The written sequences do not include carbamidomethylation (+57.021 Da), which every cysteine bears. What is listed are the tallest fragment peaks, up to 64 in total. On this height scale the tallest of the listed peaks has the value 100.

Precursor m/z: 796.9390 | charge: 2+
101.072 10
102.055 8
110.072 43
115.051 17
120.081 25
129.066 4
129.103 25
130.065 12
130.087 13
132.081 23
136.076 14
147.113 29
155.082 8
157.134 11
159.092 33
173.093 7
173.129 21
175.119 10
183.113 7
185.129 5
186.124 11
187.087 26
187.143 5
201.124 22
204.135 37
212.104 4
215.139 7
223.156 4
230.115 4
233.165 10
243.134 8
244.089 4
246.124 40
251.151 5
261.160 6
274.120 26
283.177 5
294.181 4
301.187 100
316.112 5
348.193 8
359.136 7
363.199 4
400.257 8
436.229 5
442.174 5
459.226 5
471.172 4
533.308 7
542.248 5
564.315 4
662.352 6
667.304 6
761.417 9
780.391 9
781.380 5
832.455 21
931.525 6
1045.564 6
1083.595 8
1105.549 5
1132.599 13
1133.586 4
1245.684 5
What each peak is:
175.119 y1
363.199 y3
533.308 y5
1045.564 y10
1132.599 y11
1245.684 y12
201.124 b2
348.193 b3
662.352 b6
761.417 b7
832.455 b8
931.525 b9
183.113 b2-H2O
173.129 a2
102.055 imm E
120.081 imm F
Proposed sequence: TVFLSNVAVEAVTSR
Estimated confidence: very high, 99%
Formula: C70H117N19O23; Calculated mass: 1591.8570 Da; Precursor error: +4.1 ppm; Matched intensity: 22%; Cleavages seen: 11 of 14; Protein's organism: Neurospora crassa; Observed mass: 1591.863 Da

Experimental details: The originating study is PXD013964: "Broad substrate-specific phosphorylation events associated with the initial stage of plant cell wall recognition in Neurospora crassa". Taxon: Neurospora crassa. The sample: strain: FGSC 2489; genotype: wild type; medium: Vogel's salts, pre-grown on 2% sucrose; treatment: D-galacturonic acid + L-rhamnose; dose: 1 mM each; time: 2 minute. Enzymatic digestion was performed using trypsin. The experiment used Q Exactive as its mass spectrometer.